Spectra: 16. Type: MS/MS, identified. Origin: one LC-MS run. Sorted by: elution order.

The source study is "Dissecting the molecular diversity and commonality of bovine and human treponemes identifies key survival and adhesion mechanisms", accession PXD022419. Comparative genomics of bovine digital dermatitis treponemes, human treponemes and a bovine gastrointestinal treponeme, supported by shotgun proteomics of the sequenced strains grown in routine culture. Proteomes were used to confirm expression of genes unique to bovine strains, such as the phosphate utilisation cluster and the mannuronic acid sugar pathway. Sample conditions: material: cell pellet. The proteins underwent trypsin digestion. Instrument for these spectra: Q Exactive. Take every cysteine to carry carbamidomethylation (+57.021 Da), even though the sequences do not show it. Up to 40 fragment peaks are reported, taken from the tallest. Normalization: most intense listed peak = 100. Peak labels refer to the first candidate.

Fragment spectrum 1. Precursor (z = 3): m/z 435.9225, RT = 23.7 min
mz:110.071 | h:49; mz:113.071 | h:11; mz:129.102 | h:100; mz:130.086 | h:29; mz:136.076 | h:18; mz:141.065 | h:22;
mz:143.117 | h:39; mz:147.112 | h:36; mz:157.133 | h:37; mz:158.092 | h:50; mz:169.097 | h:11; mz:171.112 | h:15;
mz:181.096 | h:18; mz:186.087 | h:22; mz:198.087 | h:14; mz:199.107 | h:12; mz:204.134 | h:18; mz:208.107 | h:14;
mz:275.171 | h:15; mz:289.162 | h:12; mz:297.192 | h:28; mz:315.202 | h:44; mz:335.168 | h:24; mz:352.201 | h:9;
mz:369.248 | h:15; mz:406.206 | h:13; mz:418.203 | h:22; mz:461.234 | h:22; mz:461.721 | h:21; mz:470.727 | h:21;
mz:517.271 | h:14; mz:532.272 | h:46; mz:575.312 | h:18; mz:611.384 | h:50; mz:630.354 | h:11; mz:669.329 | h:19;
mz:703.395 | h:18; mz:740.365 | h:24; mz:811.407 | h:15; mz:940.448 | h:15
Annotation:
- y1, 147.112
- y3, 315.202
- y6, 611.384
- y1-H2O, 129.102
- y1-NH3, 130.086
- b2-H2O, 208.107
- a3, 297.192
Peptide: QPVPTATPAKPAK - 90%

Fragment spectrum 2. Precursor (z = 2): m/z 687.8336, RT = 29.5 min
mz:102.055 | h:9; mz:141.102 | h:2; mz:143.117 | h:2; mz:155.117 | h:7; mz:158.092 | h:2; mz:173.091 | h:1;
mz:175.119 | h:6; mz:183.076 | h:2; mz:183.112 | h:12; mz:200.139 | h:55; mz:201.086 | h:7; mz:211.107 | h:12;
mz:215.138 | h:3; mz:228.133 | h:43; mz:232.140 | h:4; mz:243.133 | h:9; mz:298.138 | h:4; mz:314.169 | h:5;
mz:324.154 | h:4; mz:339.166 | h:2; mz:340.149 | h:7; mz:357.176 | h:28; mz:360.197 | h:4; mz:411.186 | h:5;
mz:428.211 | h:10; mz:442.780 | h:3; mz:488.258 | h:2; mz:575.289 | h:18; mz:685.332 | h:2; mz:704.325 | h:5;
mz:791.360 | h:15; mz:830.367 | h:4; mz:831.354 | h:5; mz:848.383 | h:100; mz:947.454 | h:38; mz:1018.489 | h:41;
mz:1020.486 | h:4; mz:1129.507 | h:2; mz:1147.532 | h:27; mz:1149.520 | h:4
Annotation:
- y1, 175.119
- y2, 232.140
- y3, 360.197
- y4, 488.258
- y5, 575.289
- y6, 704.325
- y7, 791.360
- y8, 848.383
- y9, 947.454
- y10, 1018.489
- y11, 1147.532
- b2, 228.133
- b3, 357.176
- b4, 428.211
- y1-NH3, 158.092
- y8-H2O, 830.367
- y8-NH3, 831.354
- b2-NH3, 211.107
- b3-H2O, 339.166
- b3-NH3, 340.149
- b4-NH3, 411.186
- a2, 200.139
- internal-EA-CO, 173.091
- internal-EA-H2O, 183.076
- internal-EA, 201.086
- internal-LE-CO, 215.138
- internal-LE, 243.133
- internal-LEA, 314.169
- imm. E, 102.055
Peptide: NLEAVGSESQQGR - 99%

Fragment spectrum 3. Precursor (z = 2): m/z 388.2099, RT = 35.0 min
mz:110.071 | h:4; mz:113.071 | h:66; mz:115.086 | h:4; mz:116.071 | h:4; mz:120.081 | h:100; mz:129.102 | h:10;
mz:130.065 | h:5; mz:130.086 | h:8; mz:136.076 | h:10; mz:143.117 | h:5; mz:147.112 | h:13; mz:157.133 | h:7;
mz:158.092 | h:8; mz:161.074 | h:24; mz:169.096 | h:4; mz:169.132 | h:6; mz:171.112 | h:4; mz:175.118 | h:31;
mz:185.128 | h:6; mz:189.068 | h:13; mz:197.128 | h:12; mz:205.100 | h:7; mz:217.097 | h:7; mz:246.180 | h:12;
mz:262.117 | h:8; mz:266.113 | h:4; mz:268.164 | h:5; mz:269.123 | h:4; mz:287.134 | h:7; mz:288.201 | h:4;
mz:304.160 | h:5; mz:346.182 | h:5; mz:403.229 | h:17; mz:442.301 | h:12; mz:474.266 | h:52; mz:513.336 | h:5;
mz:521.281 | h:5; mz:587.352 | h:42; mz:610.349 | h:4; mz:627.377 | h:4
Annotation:
- y1, 175.118
- y2, 304.160
- y3, 403.229
- y4, 474.266
- y5, 587.352
- b2, 189.068
- y1-NH3, 158.092
- y2-NH3, 287.134
- a2, 161.074
Peptide: GMLAVER - 99%

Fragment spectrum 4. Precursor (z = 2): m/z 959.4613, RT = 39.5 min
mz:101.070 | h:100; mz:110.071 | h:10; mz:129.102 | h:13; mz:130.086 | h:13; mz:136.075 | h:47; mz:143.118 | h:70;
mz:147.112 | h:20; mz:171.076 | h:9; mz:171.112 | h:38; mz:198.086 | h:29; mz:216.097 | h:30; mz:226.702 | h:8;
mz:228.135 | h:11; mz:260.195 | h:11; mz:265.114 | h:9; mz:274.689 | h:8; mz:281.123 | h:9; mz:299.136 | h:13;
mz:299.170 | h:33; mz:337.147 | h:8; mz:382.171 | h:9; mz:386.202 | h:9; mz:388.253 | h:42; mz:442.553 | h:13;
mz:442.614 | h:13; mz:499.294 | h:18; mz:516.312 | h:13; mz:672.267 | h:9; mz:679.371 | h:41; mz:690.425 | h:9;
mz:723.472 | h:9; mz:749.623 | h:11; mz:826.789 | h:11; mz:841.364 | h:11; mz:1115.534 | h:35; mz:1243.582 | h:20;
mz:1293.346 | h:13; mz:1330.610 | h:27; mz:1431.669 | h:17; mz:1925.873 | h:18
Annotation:
- y1, 147.112
- y2, 260.195
- y4, 388.253
- y5, 516.312
- y6, 679.371
- y10, 1115.534
- y12, 1243.582
- y13, 1330.610
- y14, 1431.669
- b2, 171.112
- b3, 299.170
- b4, 386.202
- y1-H2O, 129.102
- y1-NH3, 130.086
- a2, 143.118
- internal-QS-H2O, 198.086
- internal-QS, 216.097
- internal-VQ, 228.135
- imm. Q, 101.070
- imm. Y, 136.075
Peptide: AVQSTTSGAGSYEYQGAIK - 99%

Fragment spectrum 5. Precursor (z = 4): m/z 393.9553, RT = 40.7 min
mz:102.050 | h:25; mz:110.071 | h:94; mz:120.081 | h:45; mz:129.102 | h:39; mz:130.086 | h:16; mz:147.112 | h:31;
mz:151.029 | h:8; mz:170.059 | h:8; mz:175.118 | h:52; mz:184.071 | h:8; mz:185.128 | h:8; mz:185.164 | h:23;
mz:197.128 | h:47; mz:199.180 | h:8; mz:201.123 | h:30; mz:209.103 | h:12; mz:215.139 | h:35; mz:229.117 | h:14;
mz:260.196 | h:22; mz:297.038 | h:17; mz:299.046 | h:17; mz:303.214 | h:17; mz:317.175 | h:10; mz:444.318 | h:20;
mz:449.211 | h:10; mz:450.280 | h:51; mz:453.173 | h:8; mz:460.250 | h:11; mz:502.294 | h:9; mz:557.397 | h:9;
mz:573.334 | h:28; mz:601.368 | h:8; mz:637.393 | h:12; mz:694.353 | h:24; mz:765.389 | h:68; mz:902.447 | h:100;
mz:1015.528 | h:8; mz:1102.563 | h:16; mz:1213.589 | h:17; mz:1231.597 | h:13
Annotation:
- y1, 175.118
- y2, 303.214
- y3, 450.280
- y5, 694.353
- y6, 765.389
- y7, 902.447
- y8, 1015.528
- y9, 1102.563
- y10, 1231.597
- b2, 229.117
- y10-H2O, 1213.589
- a2, 201.123
- internal-HA, 209.103
- internal-HAED, 453.173
- imm. H, 110.071
- imm. F, 120.081
Peptide: VELESLHAEDFKR - 99%

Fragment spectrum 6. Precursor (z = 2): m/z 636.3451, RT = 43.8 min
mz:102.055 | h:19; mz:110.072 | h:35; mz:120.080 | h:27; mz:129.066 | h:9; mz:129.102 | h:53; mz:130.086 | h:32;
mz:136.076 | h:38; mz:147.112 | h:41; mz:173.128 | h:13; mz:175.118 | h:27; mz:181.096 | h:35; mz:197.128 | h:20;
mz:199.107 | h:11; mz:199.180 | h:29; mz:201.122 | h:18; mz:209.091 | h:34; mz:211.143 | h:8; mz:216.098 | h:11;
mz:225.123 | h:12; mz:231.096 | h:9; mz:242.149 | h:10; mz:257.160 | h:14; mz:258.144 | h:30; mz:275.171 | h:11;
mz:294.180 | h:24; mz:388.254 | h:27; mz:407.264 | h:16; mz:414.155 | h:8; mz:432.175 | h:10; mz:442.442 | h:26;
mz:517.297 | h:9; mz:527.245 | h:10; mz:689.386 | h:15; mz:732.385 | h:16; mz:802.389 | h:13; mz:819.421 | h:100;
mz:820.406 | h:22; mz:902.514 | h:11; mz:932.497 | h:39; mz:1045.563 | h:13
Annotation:
- y1, 147.112
- y2, 275.171
- y3, 388.254
- y4, 517.297
- y6, 732.385
- y7, 819.421
- y8, 932.497
- y1-H2O, 129.102
- y1-NH3, 130.086
- y2-H2O, 257.160
- y2-NH3, 258.144
- y7-NH3, 802.389
- b2-H2O, 209.091
- a1, 102.055
- a2, 199.107
- internal-LS-CO, 173.128
- internal-LS, 201.122
- internal-PL, 211.143
- internal-NT, 216.098
- internal-TE, 231.096
- internal-LQ, 242.149
Peptide: EPLLSNTELQK - 99%

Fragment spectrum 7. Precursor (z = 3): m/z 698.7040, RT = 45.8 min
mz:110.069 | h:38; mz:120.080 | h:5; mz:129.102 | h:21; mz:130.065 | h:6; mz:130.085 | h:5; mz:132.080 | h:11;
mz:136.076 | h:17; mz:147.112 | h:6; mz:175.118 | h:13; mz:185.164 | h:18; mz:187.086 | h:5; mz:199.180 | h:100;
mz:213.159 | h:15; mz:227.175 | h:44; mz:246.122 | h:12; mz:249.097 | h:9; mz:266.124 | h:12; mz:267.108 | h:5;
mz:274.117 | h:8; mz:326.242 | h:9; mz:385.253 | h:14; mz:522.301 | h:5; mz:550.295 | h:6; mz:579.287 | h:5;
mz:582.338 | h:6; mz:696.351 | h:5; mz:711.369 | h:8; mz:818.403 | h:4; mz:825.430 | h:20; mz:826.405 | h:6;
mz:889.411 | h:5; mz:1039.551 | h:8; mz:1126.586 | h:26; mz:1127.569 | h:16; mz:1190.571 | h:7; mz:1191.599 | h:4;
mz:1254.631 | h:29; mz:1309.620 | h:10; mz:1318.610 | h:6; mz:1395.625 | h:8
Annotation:
- y1, 175.118
- y3, 385.253
- y7, 889.411
- y10, 1190.571
- b2, 227.175
- b3, 326.242
- y9-CH4SO, 1039.551
- y11-CH4SO, 1254.631
- a2, 199.180
- internal-IV-CO, 185.164
- internal-IV, 213.159
- internal-EH-H2O, 249.097
- internal-HQ, 266.124
- internal-EH, 267.108
- imm. H, 110.069
Peptide: IIVLAEHQSTINENM[Oxidation]PLR - 90%

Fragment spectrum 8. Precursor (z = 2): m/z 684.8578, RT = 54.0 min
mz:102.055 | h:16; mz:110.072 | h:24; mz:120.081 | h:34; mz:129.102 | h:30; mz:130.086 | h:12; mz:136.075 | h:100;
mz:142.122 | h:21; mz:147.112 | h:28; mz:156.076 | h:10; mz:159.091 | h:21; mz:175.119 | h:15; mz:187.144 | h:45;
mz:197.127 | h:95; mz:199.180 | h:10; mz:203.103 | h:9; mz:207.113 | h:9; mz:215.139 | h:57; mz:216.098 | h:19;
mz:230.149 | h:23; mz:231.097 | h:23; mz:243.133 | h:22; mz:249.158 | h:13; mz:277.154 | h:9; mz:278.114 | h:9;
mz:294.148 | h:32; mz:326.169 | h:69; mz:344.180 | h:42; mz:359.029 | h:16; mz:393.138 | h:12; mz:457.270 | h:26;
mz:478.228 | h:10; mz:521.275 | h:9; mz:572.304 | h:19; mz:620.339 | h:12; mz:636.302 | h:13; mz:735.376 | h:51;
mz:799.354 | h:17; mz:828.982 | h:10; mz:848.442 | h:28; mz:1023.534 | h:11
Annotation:
- y1, 147.112
- y2, 294.148
- y4, 521.275
- y5, 636.302
- y6, 799.354
- b2, 215.139
- b3, 344.180
- b4, 457.270
- b7, 848.442
- y1-H2O, 129.102
- y1-NH3, 130.086
- y2-CH4SO, 230.149
- y5-CH4SO, 572.304
- b2-H2O, 197.127
- b3-H2O, 326.169
- a2, 187.144
- internal-TE-CO, 203.103
- internal-TE, 231.097
- internal-EL, 243.133
- internal-LY-CO, 249.158
- internal-LY, 277.154
- internal-YDN, 393.138
- imm. E, 102.055
- imm. Y, 136.075
Peptide: LTELLYDNIM[Oxidation]K - 99%

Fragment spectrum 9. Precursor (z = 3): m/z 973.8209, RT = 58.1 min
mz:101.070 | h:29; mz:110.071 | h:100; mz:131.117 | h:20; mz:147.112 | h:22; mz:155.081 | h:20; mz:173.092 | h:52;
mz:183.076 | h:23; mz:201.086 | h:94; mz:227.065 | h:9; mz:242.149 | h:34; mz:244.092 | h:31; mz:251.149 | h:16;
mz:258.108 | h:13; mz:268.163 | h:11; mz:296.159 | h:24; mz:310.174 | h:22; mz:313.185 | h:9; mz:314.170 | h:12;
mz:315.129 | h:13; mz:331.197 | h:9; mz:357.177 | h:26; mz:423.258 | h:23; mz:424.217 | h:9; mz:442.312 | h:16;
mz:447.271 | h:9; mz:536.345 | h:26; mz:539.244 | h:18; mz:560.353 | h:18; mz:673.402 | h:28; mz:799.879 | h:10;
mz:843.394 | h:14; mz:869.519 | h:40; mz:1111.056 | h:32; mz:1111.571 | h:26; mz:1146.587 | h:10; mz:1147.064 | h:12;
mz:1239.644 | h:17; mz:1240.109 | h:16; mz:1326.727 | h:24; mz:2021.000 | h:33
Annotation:
- y1, 147.112
- y2, 310.174
- y3, 423.258
- y4, 536.345
- y5, 673.402
- y7, 869.519
- y11, 1326.727
- y17, 2021.000
- y19(2+), 1111.056
- y20(2+), 1146.587
- b2, 201.086
- b3, 314.170
- b2-H2O, 183.076
- b3-H2O, 296.159
- b4-H2O, 424.217
- b5-H2O, 539.244
- a2, 173.092
- internal-LQ, 242.149
- internal-QD, 244.092
- internal-HL, 251.149
- internal-EQ, 258.108
- internal-ALQ, 313.185
- internal-QDA, 315.129
- internal-LQD, 357.177
- internal-PVHL, 447.271
- internal-PVHLL, 560.353
- imm. Q, 101.070
- imm. H, 110.071
Peptide: EALQDAASLAEQDNHSQIEPVHLLYK - 90%

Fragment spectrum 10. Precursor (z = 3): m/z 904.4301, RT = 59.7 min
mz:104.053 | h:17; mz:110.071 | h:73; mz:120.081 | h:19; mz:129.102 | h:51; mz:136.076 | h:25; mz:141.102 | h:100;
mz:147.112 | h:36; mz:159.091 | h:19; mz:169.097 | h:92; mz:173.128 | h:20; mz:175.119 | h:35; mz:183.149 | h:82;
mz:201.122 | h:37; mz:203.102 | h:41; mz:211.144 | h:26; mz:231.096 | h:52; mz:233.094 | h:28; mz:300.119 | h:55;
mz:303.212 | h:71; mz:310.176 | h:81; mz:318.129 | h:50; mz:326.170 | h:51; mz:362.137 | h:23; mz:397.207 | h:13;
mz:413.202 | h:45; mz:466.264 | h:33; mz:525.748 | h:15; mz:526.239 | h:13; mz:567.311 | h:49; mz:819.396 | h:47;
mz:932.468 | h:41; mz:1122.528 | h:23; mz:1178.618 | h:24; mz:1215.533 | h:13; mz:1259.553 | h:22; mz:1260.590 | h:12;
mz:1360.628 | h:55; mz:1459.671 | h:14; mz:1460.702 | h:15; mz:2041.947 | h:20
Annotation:
- y1, 147.112
- y2, 310.176
- y4, 466.264
- y5, 567.311
- y13, 1360.628
- y20, 2041.947
- y23(2+), 1215.533
- b2, 169.097
- b4, 397.207
- y1-H2O, 129.102
- a2, 141.102
- internal-VT-CO, 173.128
- internal-PI-CO, 183.149
- internal-VT, 201.122
- internal-PI, 211.144
- internal-PID, 326.170
- internal-PIDS, 413.202
- imm. M, 104.053
- imm. H, 110.071
- imm. F, 120.081
- imm. Y, 136.076
- imm. W, 159.091
Peptide: APIDSWGVGTHMVTGGQESSFTGVYK - 90%

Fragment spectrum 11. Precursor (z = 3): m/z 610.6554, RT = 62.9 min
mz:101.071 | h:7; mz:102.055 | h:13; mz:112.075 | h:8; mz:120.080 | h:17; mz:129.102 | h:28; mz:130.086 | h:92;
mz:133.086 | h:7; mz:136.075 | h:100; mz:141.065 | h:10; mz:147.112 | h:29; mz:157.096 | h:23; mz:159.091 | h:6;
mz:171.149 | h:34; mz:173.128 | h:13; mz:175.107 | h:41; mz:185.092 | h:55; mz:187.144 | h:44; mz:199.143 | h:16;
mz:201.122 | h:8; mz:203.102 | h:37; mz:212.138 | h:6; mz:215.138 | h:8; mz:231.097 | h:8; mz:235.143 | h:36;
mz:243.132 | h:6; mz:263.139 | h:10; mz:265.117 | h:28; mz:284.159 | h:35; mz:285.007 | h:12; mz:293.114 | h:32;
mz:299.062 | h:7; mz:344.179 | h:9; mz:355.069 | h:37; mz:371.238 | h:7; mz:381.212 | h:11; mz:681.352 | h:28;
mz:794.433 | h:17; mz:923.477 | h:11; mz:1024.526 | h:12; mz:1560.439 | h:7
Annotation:
- y1, 147.112
- y3, 381.212
- y6, 681.352
- y7, 794.433
- y8, 923.477
- y9, 1024.526
- b2, 203.102
- y1-H2O, 129.102
- y1-NH3, 130.086
- y2-NH3, 201.122
- b2-H2O, 185.092
- b3-H2O, 284.159
- a2, 175.107
- internal-VV-CO, 171.149
- internal-LT-CO, 187.144
- internal-VV, 199.143
- internal-LT, 215.138
- internal-TE, 231.097
- internal-VY-CO, 235.143
- internal-EL, 243.132
- internal-VY, 263.139
- internal-YE-CO, 265.117
- internal-YE, 293.114
- internal-ELT, 344.179
- imm. E, 102.055
- imm. Y, 136.075
Peptide: TTVVYELTELGKDYAK - 90%

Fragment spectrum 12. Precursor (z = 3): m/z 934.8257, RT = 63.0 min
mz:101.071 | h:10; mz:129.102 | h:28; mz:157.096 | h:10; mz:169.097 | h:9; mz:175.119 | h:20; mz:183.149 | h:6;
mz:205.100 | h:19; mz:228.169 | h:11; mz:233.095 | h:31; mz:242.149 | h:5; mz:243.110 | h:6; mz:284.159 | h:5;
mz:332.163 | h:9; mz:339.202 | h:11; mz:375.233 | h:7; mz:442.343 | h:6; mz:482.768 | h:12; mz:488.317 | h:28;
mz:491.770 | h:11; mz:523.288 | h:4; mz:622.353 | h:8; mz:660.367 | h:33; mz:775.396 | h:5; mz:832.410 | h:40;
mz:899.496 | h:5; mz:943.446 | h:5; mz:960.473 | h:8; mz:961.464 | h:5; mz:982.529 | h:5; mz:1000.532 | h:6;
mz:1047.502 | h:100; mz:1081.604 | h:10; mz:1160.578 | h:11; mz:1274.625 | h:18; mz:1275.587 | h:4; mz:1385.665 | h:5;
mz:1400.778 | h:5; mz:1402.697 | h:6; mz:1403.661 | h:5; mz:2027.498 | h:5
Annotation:
- y1, 175.119
- y3, 375.233
- y4, 488.317
- y6, 660.367
- y7, 775.396
- y8, 832.410
- y9, 960.473
- y10, 1047.502
- y11, 1160.578
- y12, 1274.625
- y13, 1402.697
- b2, 233.095
- b3, 332.163
- b8, 899.496
- b9, 1000.532
- b13, 1400.778
- y9-NH3, 943.446
- y13-NH3, 1385.665
- b9-H2O, 982.529
- b9-H2O(2+), 491.770
- b10-H2O, 1081.604
- a2, 205.100
- internal-VK, 228.169
- internal-IQ, 242.149
- internal-QN, 243.110
- internal-PIQ, 339.202
- imm. Q, 101.071
Peptide: TMVKPIQTTVSTLQNISQGDGDLTVR - 99%

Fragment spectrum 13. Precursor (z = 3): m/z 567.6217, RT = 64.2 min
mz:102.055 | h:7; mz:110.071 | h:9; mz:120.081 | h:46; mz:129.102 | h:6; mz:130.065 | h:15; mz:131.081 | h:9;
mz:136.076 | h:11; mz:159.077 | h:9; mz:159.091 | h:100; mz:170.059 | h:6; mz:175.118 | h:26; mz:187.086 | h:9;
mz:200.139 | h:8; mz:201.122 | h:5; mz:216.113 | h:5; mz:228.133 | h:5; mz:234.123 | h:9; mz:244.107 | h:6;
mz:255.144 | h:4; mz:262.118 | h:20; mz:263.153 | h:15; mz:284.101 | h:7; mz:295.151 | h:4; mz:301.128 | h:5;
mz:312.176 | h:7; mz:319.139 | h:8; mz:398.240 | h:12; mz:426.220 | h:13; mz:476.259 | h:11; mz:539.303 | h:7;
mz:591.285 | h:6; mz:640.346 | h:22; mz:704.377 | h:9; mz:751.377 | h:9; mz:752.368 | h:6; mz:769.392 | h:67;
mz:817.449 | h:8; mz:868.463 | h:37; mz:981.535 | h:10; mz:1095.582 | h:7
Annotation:
- y1, 175.118
- y2, 312.176
- y3, 426.220
- y4, 539.303
- y5, 640.346
- y6, 769.392
- y7, 868.463
- y8, 981.535
- y9, 1095.582
- b2, 159.077
- y2-NH3, 295.151
- y6-H2O, 751.377
- y6-NH3, 752.368
- a2, 131.081
- internal-NL-CO, 200.139
- internal-GW-CO, 216.113
- internal-NL, 228.133
- internal-NF-CO, 234.123
- internal-GW, 244.107
- internal-NF, 262.118
- internal-WN, 301.128
- imm. E, 102.055
- imm. H, 110.071
- imm. F, 120.081
- imm. W, 159.091
Peptide: TGWNFNLVETLNHR - 99%

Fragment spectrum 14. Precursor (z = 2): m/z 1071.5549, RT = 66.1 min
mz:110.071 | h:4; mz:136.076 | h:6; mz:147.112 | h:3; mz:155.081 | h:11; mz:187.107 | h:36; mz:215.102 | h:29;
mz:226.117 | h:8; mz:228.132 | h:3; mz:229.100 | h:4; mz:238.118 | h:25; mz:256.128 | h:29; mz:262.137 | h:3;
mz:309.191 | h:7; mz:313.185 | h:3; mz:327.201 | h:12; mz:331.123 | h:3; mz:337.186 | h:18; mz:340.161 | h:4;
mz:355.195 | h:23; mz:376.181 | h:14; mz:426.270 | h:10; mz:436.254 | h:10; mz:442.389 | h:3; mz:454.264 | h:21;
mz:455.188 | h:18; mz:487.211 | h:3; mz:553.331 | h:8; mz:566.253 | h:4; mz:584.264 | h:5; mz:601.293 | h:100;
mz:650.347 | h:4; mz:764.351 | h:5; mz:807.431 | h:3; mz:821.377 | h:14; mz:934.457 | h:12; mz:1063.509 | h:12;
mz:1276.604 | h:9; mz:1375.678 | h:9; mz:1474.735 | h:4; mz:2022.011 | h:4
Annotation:
- y1, 147.112
- y2, 262.137
- y3, 376.181
- y5, 601.293
- y6, 764.351
- y7, 821.377
- y8, 934.457
- y9, 1063.509
- y11, 1276.604
- y12, 1375.678
- y13, 1474.735
- b2, 215.102
- y4-NH3, 487.211
- y5-NH3, 584.264
- b7-H2O, 650.347
- a2, 187.107
- internal-PG, 155.081
- internal-PQ, 226.117
- internal-PGT-H2O, 238.118
- internal-PGT, 256.128
- internal-VVN, 313.185
- internal-PQN, 340.161
- internal-VPGT, 355.195
- internal-PGTVV, 454.264
- internal-PQND, 455.188
- internal-PGTVVV, 553.331
- imm. Y, 136.076
Peptide: DVVPGTVVVNVELGYPQNDK - 99%

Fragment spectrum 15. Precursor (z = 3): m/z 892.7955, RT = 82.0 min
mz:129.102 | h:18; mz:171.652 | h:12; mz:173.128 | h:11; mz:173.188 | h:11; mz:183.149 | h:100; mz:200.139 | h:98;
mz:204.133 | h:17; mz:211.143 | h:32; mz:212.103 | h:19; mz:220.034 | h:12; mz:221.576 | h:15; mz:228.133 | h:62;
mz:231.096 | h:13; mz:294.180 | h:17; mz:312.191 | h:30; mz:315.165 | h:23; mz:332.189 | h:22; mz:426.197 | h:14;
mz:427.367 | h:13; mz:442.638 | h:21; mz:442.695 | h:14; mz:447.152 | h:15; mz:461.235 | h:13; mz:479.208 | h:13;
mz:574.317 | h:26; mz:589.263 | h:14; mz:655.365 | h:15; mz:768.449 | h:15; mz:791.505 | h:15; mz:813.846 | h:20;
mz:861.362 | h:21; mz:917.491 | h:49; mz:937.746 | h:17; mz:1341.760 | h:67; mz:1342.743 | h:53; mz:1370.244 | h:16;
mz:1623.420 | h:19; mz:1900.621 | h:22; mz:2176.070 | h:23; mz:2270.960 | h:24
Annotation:
- y2, 204.133
- y3, 332.189
- y4, 461.235
- y5, 574.317
- y8, 917.491
- y12, 1341.760
- b2, 228.133
- y1-H2O, 129.102
- y3-NH3, 315.165
- a2, 200.139
- internal-PIT-H2O, 294.180
- internal-PIT, 312.191
- internal-PITLTE, 655.365
Peptide: NIENYGNTSAASIPITLTELIEQGK - 90%

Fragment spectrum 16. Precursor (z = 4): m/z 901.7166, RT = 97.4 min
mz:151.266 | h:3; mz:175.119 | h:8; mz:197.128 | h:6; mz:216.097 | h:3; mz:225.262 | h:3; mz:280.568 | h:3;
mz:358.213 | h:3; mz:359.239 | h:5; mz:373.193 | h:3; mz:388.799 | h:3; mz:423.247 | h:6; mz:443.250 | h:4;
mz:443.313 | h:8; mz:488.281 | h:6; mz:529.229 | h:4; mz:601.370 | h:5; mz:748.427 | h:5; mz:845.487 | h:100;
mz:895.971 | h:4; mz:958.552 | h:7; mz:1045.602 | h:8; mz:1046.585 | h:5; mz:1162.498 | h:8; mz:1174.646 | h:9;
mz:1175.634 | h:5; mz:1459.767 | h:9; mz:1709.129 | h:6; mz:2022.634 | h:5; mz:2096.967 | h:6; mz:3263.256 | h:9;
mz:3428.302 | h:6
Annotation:
- y1, 175.119
- y3, 359.239
- y4, 488.281
- y5, 601.370
- y6, 748.427
- y7, 845.487
- y7(2+), 423.247
- y9, 1045.602
- y10, 1174.646
- y13, 1459.767
- b3, 373.193
- b11, 1162.498
- internal-GGT, 216.097
- internal-LPF, 358.213
- internal-VITE, 443.250
Peptide: IMQTAEQTGSDIVITEIGGTVGDIESLPFIEAIR - 90%